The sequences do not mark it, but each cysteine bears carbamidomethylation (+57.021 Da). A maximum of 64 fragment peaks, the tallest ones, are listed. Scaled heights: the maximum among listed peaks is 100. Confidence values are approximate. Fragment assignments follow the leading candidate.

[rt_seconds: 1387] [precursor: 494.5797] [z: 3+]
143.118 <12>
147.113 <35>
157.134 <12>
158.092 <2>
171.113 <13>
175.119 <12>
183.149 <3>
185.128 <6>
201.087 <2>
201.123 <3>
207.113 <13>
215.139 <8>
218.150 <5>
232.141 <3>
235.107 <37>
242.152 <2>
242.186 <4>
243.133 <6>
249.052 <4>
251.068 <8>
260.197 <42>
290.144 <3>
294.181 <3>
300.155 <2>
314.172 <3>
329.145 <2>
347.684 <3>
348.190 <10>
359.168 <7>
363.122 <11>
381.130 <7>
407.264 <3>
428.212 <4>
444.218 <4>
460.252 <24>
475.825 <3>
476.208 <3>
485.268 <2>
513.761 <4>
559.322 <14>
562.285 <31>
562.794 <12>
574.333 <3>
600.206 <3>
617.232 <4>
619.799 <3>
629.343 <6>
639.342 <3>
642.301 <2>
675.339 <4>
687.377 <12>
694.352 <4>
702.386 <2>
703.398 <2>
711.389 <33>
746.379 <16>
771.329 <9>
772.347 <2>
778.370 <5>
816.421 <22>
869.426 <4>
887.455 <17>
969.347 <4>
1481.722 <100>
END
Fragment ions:
175.119 y1
232.141 y2
711.389 y6
513.761 y8(2+)
562.285 y9(2+)
619.799 y10(2+)
359.168 b3
642.301 b5
158.092 y1-NH3
347.684 y6-NH3(2+)
1481.722 prec
Candidates: {"SRDPWEPPREGR": 0.99}
PTMs: none | Calculated mass: 1480.7171 Da | Matched intensity: 31% | Cleavages seen: 7 of 11 | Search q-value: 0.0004 | Stretches of unproven order: S1-R2, P7-E10
Another precursor seems to contribute: VAEQVGIDR [z=2] - b2 171.113, y2 290.144, b3 300.155, b4 428.212, y4 460.252, y5 559.322, y6 687.377, y7 816.421, y8 887.455

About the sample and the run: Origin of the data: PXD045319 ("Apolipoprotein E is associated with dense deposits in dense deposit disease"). Biological source: Homo sapiens. The study compares the glomerular proteome of two forms of C3 glomerulopathy, dense deposit disease and C3 glomerulonephritis, to explain why deposits appear dense only in dense deposit disease. Glomeruli were laser-microdissected from kidney biopsies of patient cases and controls and analysed by label-free LC-MS/MS. Conditions of this sample: material: laser-microdissected glomeruli (FFPE kidney biopsy); clinical group: C3 glomerulonephritis. Proteins were subjected to digestion with trypsin.